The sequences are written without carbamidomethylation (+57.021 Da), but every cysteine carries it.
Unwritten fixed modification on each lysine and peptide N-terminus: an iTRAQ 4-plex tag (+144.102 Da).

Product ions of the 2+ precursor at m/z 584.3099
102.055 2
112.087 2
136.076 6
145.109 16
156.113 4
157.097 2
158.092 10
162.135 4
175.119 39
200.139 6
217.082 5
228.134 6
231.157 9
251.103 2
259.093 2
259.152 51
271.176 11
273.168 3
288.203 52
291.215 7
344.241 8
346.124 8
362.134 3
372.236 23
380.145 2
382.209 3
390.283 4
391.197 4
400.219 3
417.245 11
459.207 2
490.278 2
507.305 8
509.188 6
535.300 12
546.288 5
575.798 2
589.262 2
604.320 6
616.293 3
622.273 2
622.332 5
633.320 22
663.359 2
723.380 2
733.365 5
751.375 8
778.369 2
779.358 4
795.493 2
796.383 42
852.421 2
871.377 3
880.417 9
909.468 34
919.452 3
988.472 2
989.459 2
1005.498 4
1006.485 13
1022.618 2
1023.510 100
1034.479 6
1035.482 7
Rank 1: NIYSEELR
Match confidence: almost certain, 99%
Elemental formula: C48[13C]3H82N13[15N]O17; Theoretical neutral mass: 1166.6053 Da; Mass error: -0.1 ppm; Matched intensity: 69%; Bonds covered: 7 of 7; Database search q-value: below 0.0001; Observed mass: 1166.605 Da
Assignments:
y1 175.119
y2 288.203
y3 417.245
y4 546.288
y5 633.320
y6 796.383
y7 909.468
b1 259.152
b2 372.236
b3 535.300
b4 622.332
b5 751.375
b6 880.417
y1-NH3 158.092
y2-NH3 271.176
y3-NH3 400.219
y5-NH3 616.293
y6-H2O 778.369
y6-NH3 779.358
b4-H2O 604.320
b5-H2O 733.365
a1 231.157
a2 344.241
a3 507.305
a5 723.380
a6 852.421
p-NH3^2+ 575.798
int. SE 217.082
int. YS 251.103
int. EE 259.093
int. SEE 346.124
int. YSE-H2O 362.134
int. YSE 380.145
int. SEEL 459.207
int. YSEE 509.188
imm(E) 102.055
imm(R-NH3) 112.087
imm(Y) 136.076
tag ion 145.109

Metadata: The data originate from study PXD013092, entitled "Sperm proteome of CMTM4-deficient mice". Sample from Mus musculus. Experimental condition: material: sperm; itraq mix: Cmtm4 knockout and wild type. enzyme=trypsin. Spectra were acquired on Q Exactive.